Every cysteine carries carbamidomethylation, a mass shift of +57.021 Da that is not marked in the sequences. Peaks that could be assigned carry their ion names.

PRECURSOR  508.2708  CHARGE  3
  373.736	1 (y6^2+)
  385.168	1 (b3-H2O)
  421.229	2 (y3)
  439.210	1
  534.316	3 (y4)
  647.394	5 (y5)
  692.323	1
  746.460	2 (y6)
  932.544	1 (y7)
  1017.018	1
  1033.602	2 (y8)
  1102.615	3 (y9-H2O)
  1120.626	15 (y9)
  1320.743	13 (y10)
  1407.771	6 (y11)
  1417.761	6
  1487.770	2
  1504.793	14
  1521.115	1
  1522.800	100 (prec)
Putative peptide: DSK[Lactyl]STWVILHHK
Certainty: fair

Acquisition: The sample originates from Mus musculus. The study asks whether protein lactylation drives the transition from acute kidney injury to chronic kidney disease in mice. Severe and moderate ischemic AKI models (35 or 25 min bilateral renal ischemia) were compared, and the lactylome of kidney tissue was profiled over time after injury. Sample details: material: kidney. The peptides come from proteins digested with trypsin. Analysis was carried out on timsTOF Pro. These are deconvoluted peaks, so an ion of higher charge, the precursor included, can appear at its 1+ m/z.